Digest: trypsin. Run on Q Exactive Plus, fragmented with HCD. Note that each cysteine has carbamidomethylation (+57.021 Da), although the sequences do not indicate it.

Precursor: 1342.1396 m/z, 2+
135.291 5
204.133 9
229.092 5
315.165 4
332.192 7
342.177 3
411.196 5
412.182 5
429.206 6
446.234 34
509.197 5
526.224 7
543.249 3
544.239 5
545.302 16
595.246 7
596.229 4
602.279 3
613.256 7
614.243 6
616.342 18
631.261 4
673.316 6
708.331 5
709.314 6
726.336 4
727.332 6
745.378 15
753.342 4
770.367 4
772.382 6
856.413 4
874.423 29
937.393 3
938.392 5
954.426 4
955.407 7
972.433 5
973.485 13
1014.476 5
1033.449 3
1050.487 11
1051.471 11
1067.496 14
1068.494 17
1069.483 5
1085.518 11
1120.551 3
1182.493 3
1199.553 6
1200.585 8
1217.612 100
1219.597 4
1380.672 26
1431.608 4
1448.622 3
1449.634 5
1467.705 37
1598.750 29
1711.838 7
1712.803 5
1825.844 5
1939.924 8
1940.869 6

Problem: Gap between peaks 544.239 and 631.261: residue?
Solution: It works out to 87.022, which fits serine (S) (residue mass 87.032).

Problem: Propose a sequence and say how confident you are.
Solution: ESVNNSLNNLMSYPFVEEAVNQGK
ID confidence: very high, 99%
Runners-up: none found

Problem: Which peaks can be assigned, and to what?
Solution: 204.13 = y2 | 229.09 = internal-NN | 315.17 = y3-NH3 | 332.19 = y3 | 342.18 = internal-LNN | 412.18 = b4-H2O | 429.21 = y4-NH3 | 446.23 = y4 | 526.22 = b5-H2O | 544.24 = b5 | 545.30 = y5 | 602.28 = internal-PFVEE | 613.26 = b6-H2O | 614.24 = b6-NH3 | 616.34 = y6 | 631.26 = b6 | 673.32 = internal-PFVEEA | 726.34 = b7-H2O | 727.33 = b7-NH3 | 745.38 = y7 | 856.41 = y15^2 | 874.42 = y8 | 954.43 = b9-H2O | 955.41 = b9-NH3 | 972.43 = b9 | 973.49 = y9 | 1067.50 = b10-H2O | 1068.49 = b10-NH3 | 1085.52 = b10 | 1120.55 = y10 | 1199.55 = b11-NH3 | 1200.59 = y11-NH3 | 1217.61 = y11 | 1380.67 = y12 | 1448.62 = b13-H2O | 1449.63 = b13-NH3 | 1467.71 = y13 | 1598.75 = y14 | 1711.84 = y15 | 1825.84 = y16 | 1939.92 = y17